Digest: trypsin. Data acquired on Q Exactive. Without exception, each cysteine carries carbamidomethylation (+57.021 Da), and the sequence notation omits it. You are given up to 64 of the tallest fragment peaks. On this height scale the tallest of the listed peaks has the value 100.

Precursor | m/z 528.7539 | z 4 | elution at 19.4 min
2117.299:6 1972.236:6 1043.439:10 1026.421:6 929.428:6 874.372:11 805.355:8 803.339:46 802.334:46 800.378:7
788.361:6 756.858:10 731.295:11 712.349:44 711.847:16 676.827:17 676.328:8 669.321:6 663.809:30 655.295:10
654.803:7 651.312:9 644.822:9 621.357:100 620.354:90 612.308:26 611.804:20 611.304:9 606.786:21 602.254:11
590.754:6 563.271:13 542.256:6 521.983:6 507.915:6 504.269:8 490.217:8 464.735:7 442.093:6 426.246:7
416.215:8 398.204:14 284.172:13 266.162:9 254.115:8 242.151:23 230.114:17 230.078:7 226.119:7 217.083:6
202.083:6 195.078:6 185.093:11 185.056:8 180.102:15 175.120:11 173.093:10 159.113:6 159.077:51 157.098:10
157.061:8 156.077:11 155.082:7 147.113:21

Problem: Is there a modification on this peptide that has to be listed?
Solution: Modifications to report: none.

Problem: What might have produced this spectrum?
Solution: LQSSPSSVNSPSRQDEEHK [near certain, 99%]

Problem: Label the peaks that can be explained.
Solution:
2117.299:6[?] 1972.236:6[?] 1043.439:10[?] 1026.421:6[?] 929.428:6[?] 874.372:11[?] 805.355:8[?] 803.339:46[?] 802.334:46[?] 800.378:7[y14++]
788.361:6[?] 756.858:10[y13++] 731.295:11[?] 712.349:44[?] 711.847:16[?] 676.827:17[?] 676.328:8[?] 669.321:6[b7-H2O] 663.809:30[y11++] 655.295:10[y11-NH3++]
654.803:7[y11-H2O++] 651.312:9[?] 644.822:9[?] 621.357:100[?] 620.354:90[?] 612.308:26[?] 611.804:20[?] 611.304:9[?] 606.786:21[y10++] 602.254:11[?]
590.754:6[?] 563.271:13[y9++] 542.256:6[y4] 521.983:6[?] 507.915:6[?] 504.269:8[?] 490.217:8[?] 464.735:7[?] 442.093:6[?] 426.246:7[?]
416.215:8[b4] 398.204:14[b4-H2O] 284.172:13[y2] 266.162:9[y2-H2O] 254.115:8[?] 242.151:23[b2] 230.114:17[?] 230.078:7[?] 226.119:7[?] 217.083:6[?]
202.083:6[?] 195.078:6[?] 185.093:11[?] 185.056:8[?] 180.102:15[?] 175.120:11[?] 173.093:10[?] 159.113:6[?] 159.077:51[?] 157.098:10[?]
157.061:8[?] 156.077:11[?] 155.082:7[?] 147.113:21[y1]

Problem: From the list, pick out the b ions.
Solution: b2 and b4.

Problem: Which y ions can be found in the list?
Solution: y1, y2, y4, y9, y10, y11, y13 and y14.